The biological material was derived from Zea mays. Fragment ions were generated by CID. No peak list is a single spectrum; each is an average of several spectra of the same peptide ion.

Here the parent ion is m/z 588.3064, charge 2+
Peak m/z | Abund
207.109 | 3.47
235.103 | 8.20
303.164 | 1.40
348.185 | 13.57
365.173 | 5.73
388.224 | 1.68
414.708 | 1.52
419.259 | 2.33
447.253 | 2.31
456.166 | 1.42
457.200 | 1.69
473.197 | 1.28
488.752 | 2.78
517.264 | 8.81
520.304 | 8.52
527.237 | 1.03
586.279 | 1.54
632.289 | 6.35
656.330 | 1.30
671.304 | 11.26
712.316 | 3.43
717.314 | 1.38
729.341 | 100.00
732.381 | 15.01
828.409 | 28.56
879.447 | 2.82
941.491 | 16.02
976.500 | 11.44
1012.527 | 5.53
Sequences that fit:
1. YAIVPDENVR (0.99)
PTMs: none
Monoisotopic mass: 1174.5982 Da
Bonds covered: 7 of 9
Order not fixed by the main ion series: N8-R10
Fragment ions: 729.341 (y6) | 828.409 (y7) | 941.491 (y8) | 348.185 (b3) | 517.264 (y4) | 235.103 (b2) | 632.289 (y5) | 365.173 (y6^2) | 1012.527 (y9) | 207.109 (a2) | 712.316 (y6-17) | 419.259 (a4) | 447.253 (b4) | 388.224 (y3) | 414.708 (y7^2) | 456.166 (int PDEN)